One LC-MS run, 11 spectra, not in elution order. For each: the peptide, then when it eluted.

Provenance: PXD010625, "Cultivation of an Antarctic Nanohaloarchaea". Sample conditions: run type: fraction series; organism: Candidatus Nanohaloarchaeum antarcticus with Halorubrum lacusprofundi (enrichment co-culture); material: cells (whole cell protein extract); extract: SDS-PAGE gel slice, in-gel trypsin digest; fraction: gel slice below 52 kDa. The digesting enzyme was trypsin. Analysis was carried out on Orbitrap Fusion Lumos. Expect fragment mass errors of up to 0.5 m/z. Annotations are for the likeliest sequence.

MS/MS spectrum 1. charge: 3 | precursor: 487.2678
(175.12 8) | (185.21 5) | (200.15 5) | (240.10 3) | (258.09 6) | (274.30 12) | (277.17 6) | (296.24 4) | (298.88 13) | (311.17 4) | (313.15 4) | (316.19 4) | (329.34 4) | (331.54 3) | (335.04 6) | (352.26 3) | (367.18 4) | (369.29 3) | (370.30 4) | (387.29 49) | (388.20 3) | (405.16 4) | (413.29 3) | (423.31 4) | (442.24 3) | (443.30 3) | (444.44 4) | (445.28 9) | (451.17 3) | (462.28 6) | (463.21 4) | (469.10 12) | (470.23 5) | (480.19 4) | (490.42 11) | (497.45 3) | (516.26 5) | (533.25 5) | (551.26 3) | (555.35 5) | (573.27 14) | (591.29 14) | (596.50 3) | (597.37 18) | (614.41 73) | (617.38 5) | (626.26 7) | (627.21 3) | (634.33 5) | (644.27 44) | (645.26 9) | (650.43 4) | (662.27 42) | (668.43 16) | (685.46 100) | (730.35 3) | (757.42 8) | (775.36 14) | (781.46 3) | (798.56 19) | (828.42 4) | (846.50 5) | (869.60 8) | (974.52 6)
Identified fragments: y1 +R 175.12, y2 +V 274.30, y3 +L 387.29, y5 +QV 614.41, y6 +A 685.46, y7 +L 798.56, y8 +A 869.60, b5 591.29, b6 +A 662.27, b7 +L 775.36, b8 +A 846.50, b9 +Q 974.52, y3-H2O 369.29, y3-NH3 370.30, y5-NH3 597.37, y6-NH3 668.43, b3-H2O 316.19, b4-H2O 445.28, b5-H2O 573.27, b6-H2O 644.27, b7-H2O 757.42, b8-H2O 828.42, b6-H2O M+1 645.26
Top hit: EGFEQALAQVLVR 0.99
Eluted at 40.9 min

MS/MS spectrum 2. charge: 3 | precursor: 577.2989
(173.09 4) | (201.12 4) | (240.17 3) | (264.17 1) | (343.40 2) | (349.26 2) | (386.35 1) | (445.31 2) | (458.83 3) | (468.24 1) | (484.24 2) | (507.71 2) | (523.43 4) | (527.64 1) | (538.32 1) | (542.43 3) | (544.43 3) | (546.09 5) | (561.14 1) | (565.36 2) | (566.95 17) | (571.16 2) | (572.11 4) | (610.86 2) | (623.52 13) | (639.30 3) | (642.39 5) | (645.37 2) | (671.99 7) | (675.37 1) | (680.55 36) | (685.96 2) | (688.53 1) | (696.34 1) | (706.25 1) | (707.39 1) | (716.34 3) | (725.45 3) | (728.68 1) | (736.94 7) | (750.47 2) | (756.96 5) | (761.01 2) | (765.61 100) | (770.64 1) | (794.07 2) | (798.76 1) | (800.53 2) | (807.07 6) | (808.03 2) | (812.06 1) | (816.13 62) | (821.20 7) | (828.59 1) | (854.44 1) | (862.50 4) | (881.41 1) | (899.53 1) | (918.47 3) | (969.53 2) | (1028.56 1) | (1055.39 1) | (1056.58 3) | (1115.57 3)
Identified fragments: y7++ 458.83, y8++ +E 523.43, y9++ +S 566.95, y10++ +L 623.52, y11++ +N 680.55, y12++ +L 736.94, y13++ +G 765.61, y14++ +T 816.13, y14+++ 544.43, b2 +VT 201.12, y14-H2O++ 807.07, b3-H2O 240.17, a2 173.09
Top hit: VTGLNLSEVENERNR 0.99
Eluted at 29.0 min

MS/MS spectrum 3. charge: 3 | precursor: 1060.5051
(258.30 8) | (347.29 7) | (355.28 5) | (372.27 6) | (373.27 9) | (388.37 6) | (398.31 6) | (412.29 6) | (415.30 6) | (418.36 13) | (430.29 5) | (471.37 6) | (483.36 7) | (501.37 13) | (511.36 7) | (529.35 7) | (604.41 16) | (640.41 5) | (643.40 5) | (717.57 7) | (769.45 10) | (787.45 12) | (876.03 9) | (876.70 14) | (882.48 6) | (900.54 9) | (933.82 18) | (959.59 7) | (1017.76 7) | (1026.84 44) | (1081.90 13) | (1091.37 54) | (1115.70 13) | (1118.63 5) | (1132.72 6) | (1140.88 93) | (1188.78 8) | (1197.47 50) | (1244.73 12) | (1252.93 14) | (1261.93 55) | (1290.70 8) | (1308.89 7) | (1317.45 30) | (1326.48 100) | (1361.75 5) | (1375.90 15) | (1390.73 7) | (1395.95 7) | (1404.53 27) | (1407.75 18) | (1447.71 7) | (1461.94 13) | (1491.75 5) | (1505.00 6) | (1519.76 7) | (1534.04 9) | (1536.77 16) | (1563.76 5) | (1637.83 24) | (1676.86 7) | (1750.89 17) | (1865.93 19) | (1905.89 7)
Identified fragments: y3 +AEK 347.29, y4 +A 418.36, y6 +GE 604.41, y7 +L 717.57, y9 +NQ 959.59, y10 +R 1115.70, y11 +E 1244.73, y12 +Y 1407.75, y13 +E 1536.77, y14 +T 1637.83, y15 +L 1750.89, y15++ 876.03, y16 +D 1865.93, y16++ 933.82, y17++ +W 1026.84, y18++ +E 1091.37, y19++ +V 1140.88, y20++ +I 1197.47, y21++ +E 1261.93, y22++ +E 1326.48, y23++ +V 1375.90, y24++ +G 1404.53, y25++ +D 1461.94, y27++ +GS 1534.04, b3 +LGS 258.30, b4 +D 373.27, b5 +G 430.29, b8 +VEE 787.45, b9 +I 900.54, y12-NH3 1390.73, y13-NH3 1519.76, y21-H2O++ 1252.93, b4-H2O 355.28, b5-H2O 412.29, b6-H2O 511.36, b7-H2O 640.41, b8-H2O 769.45, b9-H2O 882.48, a6 501.37, b23++ or y22-H2O++ 1317.45
Top hit: LGSDGVEEIVEWDLTEYERNQLGEAAEK 0.99
Eluted at 41.5 min

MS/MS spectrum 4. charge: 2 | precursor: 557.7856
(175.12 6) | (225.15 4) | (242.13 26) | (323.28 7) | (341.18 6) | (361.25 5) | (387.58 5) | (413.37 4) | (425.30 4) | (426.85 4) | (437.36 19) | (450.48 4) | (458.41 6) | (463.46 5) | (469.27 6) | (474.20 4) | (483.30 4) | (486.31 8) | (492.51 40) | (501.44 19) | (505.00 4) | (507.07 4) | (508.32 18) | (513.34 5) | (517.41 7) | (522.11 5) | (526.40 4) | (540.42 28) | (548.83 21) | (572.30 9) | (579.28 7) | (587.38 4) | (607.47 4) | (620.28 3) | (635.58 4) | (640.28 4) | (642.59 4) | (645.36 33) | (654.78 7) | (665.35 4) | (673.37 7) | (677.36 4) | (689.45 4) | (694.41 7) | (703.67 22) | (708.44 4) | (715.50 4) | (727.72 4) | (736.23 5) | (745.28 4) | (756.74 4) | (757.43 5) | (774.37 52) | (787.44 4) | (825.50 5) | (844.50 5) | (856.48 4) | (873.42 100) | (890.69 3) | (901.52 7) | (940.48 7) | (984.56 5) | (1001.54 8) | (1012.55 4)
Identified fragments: y1 +R 175.12, y3 +AD 361.25, y4 +F 508.32, y5 +H 645.36, y6 +E 774.37, y7 +V 873.42, y7++ 437.36, y8 +Q 1001.54, y8++ 501.44, b2 +LQ 242.13, b3 +V 341.18, b5 +EH 607.47, b7 +FA 825.50, b8 +D 940.48, y6-NH3 757.43, y7-NH3 856.48, y8-NH3 984.56, y8-H2O++ 492.51, b2-NH3 225.15, parent-H2O++ 548.83
Top hit: LQVEHFADR 0.99
Eluted at 25.6 min

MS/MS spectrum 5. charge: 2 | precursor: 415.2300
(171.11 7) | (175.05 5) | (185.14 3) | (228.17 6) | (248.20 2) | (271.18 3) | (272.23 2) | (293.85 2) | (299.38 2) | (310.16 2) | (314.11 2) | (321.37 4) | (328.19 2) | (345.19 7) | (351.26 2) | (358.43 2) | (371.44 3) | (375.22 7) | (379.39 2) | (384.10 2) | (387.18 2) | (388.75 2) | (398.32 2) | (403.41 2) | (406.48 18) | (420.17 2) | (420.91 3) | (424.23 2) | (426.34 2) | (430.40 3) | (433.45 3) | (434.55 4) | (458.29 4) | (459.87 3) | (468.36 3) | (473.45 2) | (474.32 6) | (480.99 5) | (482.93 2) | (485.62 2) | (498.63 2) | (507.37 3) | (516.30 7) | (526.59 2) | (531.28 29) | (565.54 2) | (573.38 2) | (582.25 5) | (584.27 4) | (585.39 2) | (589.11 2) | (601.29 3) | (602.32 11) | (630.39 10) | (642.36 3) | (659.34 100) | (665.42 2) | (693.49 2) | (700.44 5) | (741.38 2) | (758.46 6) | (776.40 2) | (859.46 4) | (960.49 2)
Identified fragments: y1 +R 175.05, y3 +AE 375.22, y4 +V 474.32, y5 +G 531.28, y6 +A 602.32, y7 +G 659.34, b2 +GI 171.11, b3 +G 228.17, y6-H2O 584.27, y7-NH3 642.36, a4 271.18, parent-H2O++ 406.48
Top hit: GIGAGVAER 0.99
Eluted at 23.1 min

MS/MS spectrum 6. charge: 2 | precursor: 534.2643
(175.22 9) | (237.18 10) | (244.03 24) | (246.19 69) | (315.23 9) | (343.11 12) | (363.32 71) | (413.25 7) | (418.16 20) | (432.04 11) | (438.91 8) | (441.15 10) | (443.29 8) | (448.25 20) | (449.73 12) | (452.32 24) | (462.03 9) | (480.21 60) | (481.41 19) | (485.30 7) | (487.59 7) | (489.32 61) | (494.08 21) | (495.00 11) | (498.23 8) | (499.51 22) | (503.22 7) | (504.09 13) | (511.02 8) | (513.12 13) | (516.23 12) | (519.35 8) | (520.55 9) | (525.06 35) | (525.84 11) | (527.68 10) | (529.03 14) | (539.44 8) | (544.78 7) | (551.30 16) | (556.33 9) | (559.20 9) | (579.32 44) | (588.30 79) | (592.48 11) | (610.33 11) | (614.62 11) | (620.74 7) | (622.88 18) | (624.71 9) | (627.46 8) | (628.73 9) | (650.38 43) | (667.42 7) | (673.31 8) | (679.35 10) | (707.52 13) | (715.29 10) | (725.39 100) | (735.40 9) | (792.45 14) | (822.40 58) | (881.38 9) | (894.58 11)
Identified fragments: y1 +R 175.22, y2 +A 246.19, y4 +GD 418.16, y5 +A 489.32, y6 +V 588.30, y7 +H 725.39, y7++ 363.32, y9++ +AV 448.25, b3 +GDA 244.03, b4 +V 343.11, b5 +H 480.21, b6 +V 579.32, b7 +A 650.38, b9 +GD 822.40, a4 315.23, parent-H2O++ 525.06
Top hit: GDAVHVAGDAR 0.99
Eluted at 20.7 min

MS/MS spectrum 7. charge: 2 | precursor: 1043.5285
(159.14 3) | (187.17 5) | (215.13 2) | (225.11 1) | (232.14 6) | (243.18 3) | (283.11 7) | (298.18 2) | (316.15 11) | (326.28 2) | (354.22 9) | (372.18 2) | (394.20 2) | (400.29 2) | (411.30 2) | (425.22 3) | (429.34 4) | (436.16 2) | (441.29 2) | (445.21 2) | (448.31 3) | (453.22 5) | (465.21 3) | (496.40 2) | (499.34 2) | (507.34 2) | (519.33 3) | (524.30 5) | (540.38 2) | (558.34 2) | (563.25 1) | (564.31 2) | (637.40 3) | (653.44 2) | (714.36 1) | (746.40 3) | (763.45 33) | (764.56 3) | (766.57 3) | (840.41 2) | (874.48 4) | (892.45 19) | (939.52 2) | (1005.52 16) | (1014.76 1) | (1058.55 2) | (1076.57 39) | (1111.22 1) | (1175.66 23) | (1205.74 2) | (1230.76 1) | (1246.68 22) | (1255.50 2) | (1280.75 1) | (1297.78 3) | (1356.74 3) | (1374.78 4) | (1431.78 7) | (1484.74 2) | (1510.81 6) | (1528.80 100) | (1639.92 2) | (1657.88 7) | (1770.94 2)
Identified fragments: y2 +GR 232.14, y4 +TD 448.31, y5 +A 519.33, y7 +PF 763.45, y8 +E 892.45, y9 +I 1005.52, y10 +A 1076.57, y11 +V 1175.66, y12 +A 1246.68, y13 +Q 1374.78, y14 +G 1431.78, y15 +P 1528.80, y16 +E 1657.88, y17 +L 1770.94, b2 +SV 187.17, b3 +E 316.15, b4 +L 429.34, b5 +E 558.34, b8 +PGQ 840.41, y2-NH3 215.13, y7-NH3 746.40, y8-H2O 874.48, y10-H2O 1058.55, y13-H2O 1356.74, y15-H2O 1510.81, y16-H2O 1639.92, b3-H2O 298.18, b4-H2O 411.30, b5-H2O 540.38, b6-H2O 637.40, a2 159.14, y7 M+1 764.56
Top hit: SVELEPGQAVAIEPFATDGR 0.99
Eluted at 35.9 min

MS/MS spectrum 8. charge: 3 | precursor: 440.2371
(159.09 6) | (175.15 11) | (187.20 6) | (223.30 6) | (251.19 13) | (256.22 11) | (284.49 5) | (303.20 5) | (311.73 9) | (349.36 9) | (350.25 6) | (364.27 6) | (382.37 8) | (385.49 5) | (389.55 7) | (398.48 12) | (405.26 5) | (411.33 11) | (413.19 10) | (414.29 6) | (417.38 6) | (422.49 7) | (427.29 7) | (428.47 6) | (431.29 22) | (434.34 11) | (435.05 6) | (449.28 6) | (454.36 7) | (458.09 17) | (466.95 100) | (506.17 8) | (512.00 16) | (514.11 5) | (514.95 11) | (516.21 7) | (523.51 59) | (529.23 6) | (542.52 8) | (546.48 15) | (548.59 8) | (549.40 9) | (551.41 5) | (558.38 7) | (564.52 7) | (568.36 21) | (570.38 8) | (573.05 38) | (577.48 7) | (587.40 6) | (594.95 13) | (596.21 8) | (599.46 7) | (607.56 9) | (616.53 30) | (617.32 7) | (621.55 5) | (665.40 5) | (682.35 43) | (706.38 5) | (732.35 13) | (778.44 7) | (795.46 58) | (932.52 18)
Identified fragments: y2 +QR 303.20, y3 +Q 431.29, y4 +H 568.36, y5 +N 682.35, y6 +L 795.46, y6++ 398.48, y7 +H 932.52, y7++ 466.95, y7+++ 311.73, y8++ +I 523.51, y8+++ 349.36, y10++ +SV 616.53, y10+++ 411.33, y3-H2O 413.19, y6-NH3 778.44, y10-H2O++ 607.56, b3-H2O 256.22, y1 or b2 175.15, y9++ or b10++ 573.05, parent-H2O+++ 434.34
Top hit: SSVIHLNHQQR 0.99
Eluted at 21.6 min

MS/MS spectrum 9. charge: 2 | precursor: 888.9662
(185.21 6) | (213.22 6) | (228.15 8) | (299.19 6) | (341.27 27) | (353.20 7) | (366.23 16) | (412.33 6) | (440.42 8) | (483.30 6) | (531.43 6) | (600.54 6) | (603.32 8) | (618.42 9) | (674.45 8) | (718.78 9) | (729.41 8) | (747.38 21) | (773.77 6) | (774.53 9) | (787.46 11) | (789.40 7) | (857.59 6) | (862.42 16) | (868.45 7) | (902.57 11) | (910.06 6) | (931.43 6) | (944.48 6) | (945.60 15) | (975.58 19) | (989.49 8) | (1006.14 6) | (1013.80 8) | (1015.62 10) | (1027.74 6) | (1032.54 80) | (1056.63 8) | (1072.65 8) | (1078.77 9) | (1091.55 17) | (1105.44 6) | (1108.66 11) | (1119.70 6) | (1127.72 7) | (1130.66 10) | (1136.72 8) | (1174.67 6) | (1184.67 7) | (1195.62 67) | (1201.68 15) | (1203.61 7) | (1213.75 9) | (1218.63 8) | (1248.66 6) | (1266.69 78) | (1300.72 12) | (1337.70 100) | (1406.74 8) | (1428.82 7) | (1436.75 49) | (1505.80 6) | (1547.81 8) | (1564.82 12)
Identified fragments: y4 531.43, y5 +S 618.42, y6 +E 747.38, y7 +D 862.42, y8 +L 975.58, y9 +G 1032.54, y10 +Y 1195.62, y11 +A 1266.69, y12 +A 1337.70, y13 +V 1436.75, y13++ 718.78, y14 +Q 1564.82, b2 +IV 213.22, b3 +Q 341.27, b4 +V 440.42, y6-H2O 729.41, y9-NH3 1015.62, y11-H2O 1248.66, y14-NH3 1547.81, a2 185.21, a4 412.33, a5 483.30, a12 1218.63
Top hit: IVQVAAYGLDESWLGR 0.99
Eluted at 37.6 min

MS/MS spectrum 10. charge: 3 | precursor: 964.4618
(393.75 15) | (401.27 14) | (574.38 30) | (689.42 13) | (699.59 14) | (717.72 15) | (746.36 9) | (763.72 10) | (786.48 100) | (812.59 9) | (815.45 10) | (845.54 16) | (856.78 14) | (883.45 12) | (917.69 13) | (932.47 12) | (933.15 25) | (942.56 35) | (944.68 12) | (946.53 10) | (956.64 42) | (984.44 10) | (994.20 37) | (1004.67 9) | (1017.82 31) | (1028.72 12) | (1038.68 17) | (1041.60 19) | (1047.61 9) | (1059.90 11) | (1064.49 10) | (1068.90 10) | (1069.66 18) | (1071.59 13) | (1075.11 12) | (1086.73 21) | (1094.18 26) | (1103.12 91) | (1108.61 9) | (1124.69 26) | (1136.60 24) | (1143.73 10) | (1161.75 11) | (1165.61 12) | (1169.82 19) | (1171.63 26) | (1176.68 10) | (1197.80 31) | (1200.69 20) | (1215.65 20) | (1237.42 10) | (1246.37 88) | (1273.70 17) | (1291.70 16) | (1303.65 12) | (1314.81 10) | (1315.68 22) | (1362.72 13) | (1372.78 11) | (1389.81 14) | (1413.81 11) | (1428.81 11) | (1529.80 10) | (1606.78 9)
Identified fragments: y5 574.38, y6 +D 689.42, y7 +P 786.48, y7++ 393.75, y9 +GV 942.56, y10 +E 1071.59, y11 +E 1200.69, y12 +D 1315.68, y13 +L 1428.81, y14 +T 1529.80, y21++ 1197.80, y22++ +P 1246.37, y23++ +D 1303.65, y25++ +GD 1389.81, b4 401.27, b12 1362.72, y19-H2O++ 1086.73, b9-H2O 946.53, b11-H2O 1215.65
Top hit: LGDDPFGDFLRETLDEEGVPDALSQR 0.99
Eluted at 43.1 min

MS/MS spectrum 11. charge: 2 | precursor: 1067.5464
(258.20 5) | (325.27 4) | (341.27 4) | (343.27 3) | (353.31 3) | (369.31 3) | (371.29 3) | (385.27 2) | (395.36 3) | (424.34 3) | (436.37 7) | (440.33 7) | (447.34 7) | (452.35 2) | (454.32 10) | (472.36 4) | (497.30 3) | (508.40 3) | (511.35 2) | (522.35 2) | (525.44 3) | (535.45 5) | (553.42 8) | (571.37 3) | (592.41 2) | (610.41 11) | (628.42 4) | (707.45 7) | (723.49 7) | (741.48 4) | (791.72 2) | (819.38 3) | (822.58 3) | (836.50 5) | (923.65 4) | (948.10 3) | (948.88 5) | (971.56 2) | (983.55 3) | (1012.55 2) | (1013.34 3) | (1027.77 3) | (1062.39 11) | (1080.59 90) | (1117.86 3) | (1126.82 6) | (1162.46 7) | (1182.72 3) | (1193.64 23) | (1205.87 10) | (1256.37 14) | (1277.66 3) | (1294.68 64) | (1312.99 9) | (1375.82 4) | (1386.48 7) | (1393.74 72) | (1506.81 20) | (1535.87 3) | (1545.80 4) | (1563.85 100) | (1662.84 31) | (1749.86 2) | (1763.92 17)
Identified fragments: y6 707.45, y7 +E 836.50, y8 +F 983.55, y9 +P 1080.59, y10 +L 1193.64, y11 +T 1294.68, y12 +V 1393.74, y13 +I 1506.81, y14 +G 1563.85, y15 +V 1662.84, y16 +T 1763.92, b3 +EGA 258.20, b4 +L 371.29, b5 +T 472.36, b6 +V 571.37, b7 +G 628.42, b8 +I 741.48, y7-NH3 819.38, y9-H2O 1062.39, y11-NH3 1277.66, y12-H2O 1375.82, y14-H2O 1545.80, b4-H2O 353.31, b5-H2O 454.32, b6-H2O 553.42, b7-H2O 610.41, b8-H2O 723.49, b9-H2O 822.58, b10-H2O 923.65, a4 343.27
Top hit: EGALTVGIVTLPFEM(+15.99)EGQAR 0.99
Eluted at 41.7 min